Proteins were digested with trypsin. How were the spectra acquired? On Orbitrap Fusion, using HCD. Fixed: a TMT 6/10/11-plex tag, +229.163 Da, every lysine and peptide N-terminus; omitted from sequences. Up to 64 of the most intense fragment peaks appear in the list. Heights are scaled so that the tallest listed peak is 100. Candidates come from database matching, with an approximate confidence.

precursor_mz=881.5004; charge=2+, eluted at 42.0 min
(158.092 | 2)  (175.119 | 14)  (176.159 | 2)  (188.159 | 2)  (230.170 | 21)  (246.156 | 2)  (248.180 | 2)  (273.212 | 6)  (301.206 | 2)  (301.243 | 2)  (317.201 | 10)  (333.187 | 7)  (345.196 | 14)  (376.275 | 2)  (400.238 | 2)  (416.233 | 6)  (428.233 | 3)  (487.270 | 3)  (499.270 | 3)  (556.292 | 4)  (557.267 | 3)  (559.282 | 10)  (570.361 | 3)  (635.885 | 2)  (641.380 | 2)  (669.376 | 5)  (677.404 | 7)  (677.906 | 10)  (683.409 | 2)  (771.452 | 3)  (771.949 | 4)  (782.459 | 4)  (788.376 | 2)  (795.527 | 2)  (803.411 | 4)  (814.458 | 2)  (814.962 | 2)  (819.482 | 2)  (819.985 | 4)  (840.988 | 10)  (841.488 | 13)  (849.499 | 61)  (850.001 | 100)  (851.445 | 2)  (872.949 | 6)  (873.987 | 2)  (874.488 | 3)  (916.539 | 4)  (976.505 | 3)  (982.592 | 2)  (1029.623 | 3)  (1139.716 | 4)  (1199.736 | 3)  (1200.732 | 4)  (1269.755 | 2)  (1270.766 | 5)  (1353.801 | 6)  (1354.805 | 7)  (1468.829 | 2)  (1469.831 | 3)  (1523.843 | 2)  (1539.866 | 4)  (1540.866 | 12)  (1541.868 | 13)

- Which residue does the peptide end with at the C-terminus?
  Arginine [R].

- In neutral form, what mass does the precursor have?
  Applying (m/z − 1.00728) × 2 yields 1760.986 Da.

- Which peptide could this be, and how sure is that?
  DM[+15.9949]AGLLKPESAR
Confidence in the match: confident
Other contenders: nothing close

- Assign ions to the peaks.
  850.00 is precursor-CH4SO(2+)+i | 849.50 is precursor-CH4SO(2+) | 230.17 is tag ion | 175.12 is y1 | 345.20 is b1 | 317.20 is a1 | 559.28 is y5 | 333.19 is y3 | 1354.81 is y11-CH4SO+i | 1353.80 is y11-CH4SO | 669.38 is b5-CH4SO | 1270.77 is y10 | 1139.72 is b7-CH4SO | 1200.73 is y9+i | 916.54 is y6 | 782.46 is b6-CH4SO | 556.29 is b4-CH4SO | 428.23 is b2-CH4SO | 1199.74 is y9 | 1029.62 is y7 | 499.27 is b3-CH4SO | 246.16 is y2 | 158.09 is y1-NH3 | 635.89 is y10(2+)

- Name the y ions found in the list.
  y1, y2, y3, y5, y6, y7, y9 and y10.